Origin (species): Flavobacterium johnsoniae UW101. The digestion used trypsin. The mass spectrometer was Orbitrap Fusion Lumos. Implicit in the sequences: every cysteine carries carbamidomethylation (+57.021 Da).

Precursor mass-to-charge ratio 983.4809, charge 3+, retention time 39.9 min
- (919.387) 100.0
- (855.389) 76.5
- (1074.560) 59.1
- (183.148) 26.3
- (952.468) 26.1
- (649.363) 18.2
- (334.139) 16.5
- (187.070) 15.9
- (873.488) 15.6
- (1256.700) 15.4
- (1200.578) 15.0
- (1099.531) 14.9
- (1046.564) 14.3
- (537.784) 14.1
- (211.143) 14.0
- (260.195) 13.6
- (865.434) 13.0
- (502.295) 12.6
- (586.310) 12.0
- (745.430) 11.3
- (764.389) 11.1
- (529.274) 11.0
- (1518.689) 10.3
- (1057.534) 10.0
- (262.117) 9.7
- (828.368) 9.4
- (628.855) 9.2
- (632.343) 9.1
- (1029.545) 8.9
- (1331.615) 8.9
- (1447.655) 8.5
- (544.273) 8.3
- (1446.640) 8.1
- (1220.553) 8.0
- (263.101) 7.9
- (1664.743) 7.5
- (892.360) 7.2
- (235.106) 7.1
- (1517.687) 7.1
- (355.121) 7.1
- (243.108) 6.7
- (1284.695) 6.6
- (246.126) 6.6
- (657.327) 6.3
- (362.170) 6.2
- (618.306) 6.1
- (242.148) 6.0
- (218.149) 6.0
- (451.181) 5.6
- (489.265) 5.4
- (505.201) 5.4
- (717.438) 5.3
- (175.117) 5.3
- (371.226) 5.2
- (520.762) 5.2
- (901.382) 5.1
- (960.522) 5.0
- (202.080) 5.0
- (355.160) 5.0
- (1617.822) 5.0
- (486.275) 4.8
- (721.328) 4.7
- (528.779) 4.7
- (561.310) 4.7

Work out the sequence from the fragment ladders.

The uncharged mass of the precursor at m/z 983.4809 (3+) is 2947.421 Da.

y series, read from the C-terminus, beginning at water plus a proton (19.018):
y2 260.195: +241.177 = a gap that may be K + L/I (this step gives no order)
y4 502.295: +242.100 = a gap that may be N + Q (this step gives no order)
y5 649.363: +147.068 = F
y6 764.389: +115.026 = D
y7 865.434: +101.045 = T
y8 952.468: +87.034 = S
y9 1099.531: +147.063 = F
y10 1200.578: +101.047 = T
y11 1331.615: +131.037 = M
y12 1446.640: +115.025 = D
y13 1517.687: +71.047 = A
y14 1664.743: +147.056 = F
Difference between MH+ and the last y ion: 1283.69 = an unresolved gap

b fragments, read from the N-terminus, starting with one proton (1.007):
b(n) 561.310: +560.303 = an unresolved gap
b(n) 632.343: +71.033 = A
b(n) 745.430: +113.087 = L/I
b(n) 873.488: +128.058 = Q
b(n) 960.522: +87.034 = S
b(n) 1074.560: +114.038 = N
b(n) 1284.695: +210.135 = a gap that may be L/I + P (this step gives no order)
b(n) 1617.822: +333.127 = a gap that may be M(+15.99) + W (this step gives no order)

Putting the steps together: <gap 560.303>ALQSN<gap 210.135>FADMTFSTDF<gap 242.100><gap 241.177>. This is not a full sequence. Each L may be isoleucine.

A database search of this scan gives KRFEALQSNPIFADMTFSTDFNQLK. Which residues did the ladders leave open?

560.303 Da is KRFE, whose residues add up to 560.307.
210.135 Da is PI, whose residues add up to 210.137.
242.100 Da is NQ, whose residues add up to 242.102.
241.177 Da is LK, whose residues add up to 241.179.
Calculated mass 2947.454 Da; observed 2947.421 Da.

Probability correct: 99%
Annotated peaks: 183.15 int PI-CO, 187.07 int AD, 202.08 int SN, 211.14 int PI, 235.11 int FS, 242.15 int LQ, 243.11 int NQ, 260.20 y2, 262.12 int FN, 263.10 int DF, 334.14 int FAD, 371.23 y3-NH3, 451.18 int FSTD, 502.30 y4, 505.20 int DFNQ, 528.78 b9-H2O^2+, 529.27 b9-NH3^2+, 537.78 b9^2+, 544.27 int PIFAD, 561.31 b4, 586.31 b10^2+, 632.34 b5, 649.36 y5, 717.44 a6, 745.43 b6, 764.39 y6, 865.43 y7, 873.49 b7, 952.47 y8, 960.52 b8, 1046.56 a9, 1057.53 b9-NH3, 1074.56 b9, 1099.53 y9, 1200.58 y10, 1256.70 a11, 1284.70 b11, 1331.62 y11, 1446.64 y12, 1447.66 y12 isotope, 1517.69 y13, 1518.69 y13 isotope, 1617.82 b14, 1664.74 y14